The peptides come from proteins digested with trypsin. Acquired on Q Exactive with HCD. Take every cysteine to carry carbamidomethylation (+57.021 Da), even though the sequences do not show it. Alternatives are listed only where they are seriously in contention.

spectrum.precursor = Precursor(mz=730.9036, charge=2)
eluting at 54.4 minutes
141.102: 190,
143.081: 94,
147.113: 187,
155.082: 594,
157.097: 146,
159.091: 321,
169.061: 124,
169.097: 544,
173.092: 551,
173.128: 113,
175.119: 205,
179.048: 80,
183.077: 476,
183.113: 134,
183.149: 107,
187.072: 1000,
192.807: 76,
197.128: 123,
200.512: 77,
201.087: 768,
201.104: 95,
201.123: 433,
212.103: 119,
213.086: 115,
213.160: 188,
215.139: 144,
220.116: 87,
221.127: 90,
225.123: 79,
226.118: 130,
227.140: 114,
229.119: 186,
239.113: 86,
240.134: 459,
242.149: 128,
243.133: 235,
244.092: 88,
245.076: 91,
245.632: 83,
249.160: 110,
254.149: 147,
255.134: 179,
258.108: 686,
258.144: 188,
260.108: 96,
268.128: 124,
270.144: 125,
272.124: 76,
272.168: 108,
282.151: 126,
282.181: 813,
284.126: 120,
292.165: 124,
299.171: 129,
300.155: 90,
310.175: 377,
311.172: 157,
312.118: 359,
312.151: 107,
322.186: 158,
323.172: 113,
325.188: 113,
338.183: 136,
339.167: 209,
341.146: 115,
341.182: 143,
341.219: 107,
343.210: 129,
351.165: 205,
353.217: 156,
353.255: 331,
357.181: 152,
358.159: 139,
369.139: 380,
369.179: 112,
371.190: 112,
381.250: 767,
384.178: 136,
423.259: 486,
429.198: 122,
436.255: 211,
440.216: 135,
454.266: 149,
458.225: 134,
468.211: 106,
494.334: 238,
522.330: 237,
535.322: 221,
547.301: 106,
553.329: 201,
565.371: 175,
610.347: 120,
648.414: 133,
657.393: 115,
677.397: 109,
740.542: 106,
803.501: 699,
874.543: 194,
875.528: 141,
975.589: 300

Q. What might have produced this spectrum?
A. EAEGVTAPALVLYK
How sure: confident, 99%

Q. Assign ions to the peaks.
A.
147.11 y1
173.09 a2
183.08 b2-H2O
201.09 b2
240.13 internal APA
258.11 internal AEG
258.14 internal GVT
270.14 internal TAP
282.18 internal PAL
292.17 y2-H2O
310.18 y2
312.12 b3-H2O
341.18 internal TAPA
353.22 internal APAL
369.14 b4-H2O
381.25 internal PALV
423.26 y3
468.21 b5-H2O
494.33 internal PALVL
522.33 y4
657.39 internal PALVLY
803.50 y7
874.54 y8
975.59 y9

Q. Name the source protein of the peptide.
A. Protein disulfide-isomerase (MMYC01_208773, A0A175VSH5), residues 187 to 200.

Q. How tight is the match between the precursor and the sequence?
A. The error is +0.3 ppm, given a calculated m/z of 730.9034.

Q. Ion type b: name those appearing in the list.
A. b2.